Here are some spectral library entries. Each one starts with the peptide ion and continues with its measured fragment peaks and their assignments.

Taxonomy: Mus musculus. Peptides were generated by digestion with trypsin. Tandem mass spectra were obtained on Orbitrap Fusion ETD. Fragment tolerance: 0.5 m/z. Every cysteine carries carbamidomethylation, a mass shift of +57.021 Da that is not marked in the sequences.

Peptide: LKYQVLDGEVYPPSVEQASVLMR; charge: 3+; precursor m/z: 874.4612
605.35 3 [y5]
609.02 2 [y11^2]
632.41 1
648.59 3
654.62 1
655.43 1
657.53 100 [y12^2]
658.42 19
676.39 2 [y6]
677.27 2
739.09 10 [y13^2]
739.93 3
745.47 1
746.49 1
786.61 1
787.69 1
788.70 1
795.57 2 [b14^2]
804.43 3 [y7]
805.54 1 [y7 isotope]
835.73 1
836.67 1
844.66 2
845.44 2 [b15^2]
848.57 2
849.66 2
850.63 1
853.18 1
854.20 1
855.35 2
856.42 1
857.55 2
858.65 1
860.53 3 [b7]
861.74 1
909.69 1
918.10 2
933.48 6 [y8]
934.47 3 [y8 isotope]
1009.16 3 [b18^2]
1032.56 3 [y9]
1033.46 1 [y9 isotope]
1046.56 1
1067.66 2
1093.23 1
1102.37 2
1108.08 2
1119.53 1
1145.58 8 [b10]
1146.62 4 [b10 isotope]
1147.64 1
1158.75 2
1195.56 1
1196.59 1
1216.64 7 [y11]
1217.59 5 [y11 isotope]
1218.59 2
1308.63 36 [b11]
1309.60 23 [b11 isotope]
1310.57 9
1311.61 2
1313.67 12 [y12]
1314.66 9 [y12 isotope]
1315.66 3
Estimated confidence: 99%

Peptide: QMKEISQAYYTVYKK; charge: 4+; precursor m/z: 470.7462
387.19 10
411.87 7
417.60 9
427.27 8
436.20 7
438.26 26 [y3]
439.30 11
440.32 7
449.56 13
450.43 15
451.49 10
452.42 10
453.30 13
454.47 9
455.33 8
456.27 10
457.32 10
458.18 24
459.19 18
460.14 10
461.04 9
462.11 91
463.38 7
482.93 14 [y7^2]
509.18 10
518.46 39 [y8^2]
519.34 7
531.43 15
532.64 9
533.46 9
537.30 16 [y4]
538.32 7 [y4 isotope]
540.55 8
541.44 7
550.43 7
551.49 12
552.44 8
555.24 12
560.73 21
573.04 11
573.96 17
578.73 13
582.51 25 [y9^2]
583.44 7
584.55 7
590.43 29
591.41 14
600.84 11
604.46 12
612.60 9
613.35 20
617.00 8
621.89 100 [b10^2]
622.79 14
625.94 22 [y10^2]
638.34 13 [y5]
639.37 7 [y5 isotope]
647.97 18
648.96 8
654.48 20
655.40 8
663.49 11
668.28 11
728.29 12
Estimated confidence: 99%

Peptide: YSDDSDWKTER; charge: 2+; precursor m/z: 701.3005
265.06 9
405.19 7 [y3]
437.22 7
450.09 7
473.25 7
481.08 8 [b4]
508.05 15
518.17 17
518.82 12 [y8^2]
527.25 10
533.20 8 [y4]
536.18 53
555.10 6
563.89 8
568.67 7
576.34 21 [y9^2]
586.44 8
587.41 10
608.53 6
609.32 7
610.57 7
613.99 11
614.93 23
615.87 8
618.86 6
619.84 19 [y10^2]
620.64 6
622.19 6
623.41 10
636.29 8
637.22 12
639.56 13
647.34 9
648.47 15
655.43 8
656.78 43
659.80 9
665.08 18
666.38 14
667.27 7
668.37 8
669.51 8
670.44 13
671.50 16
673.31 10
674.45 13
677.15 10
678.09 8
679.05 16
679.84 9
681.60 11
682.41 18
683.44 100 [b6]
684.30 38 [b6 isotope]
686.63 8
689.29 11
692.30 44 [parent-18^2]
719.36 28 [y5]
720.27 13 [y5 isotope]
805.41 8
834.37 8 [y6]
915.96 26
921.55 15 [y7]
1036.34 7
Estimated confidence: 99%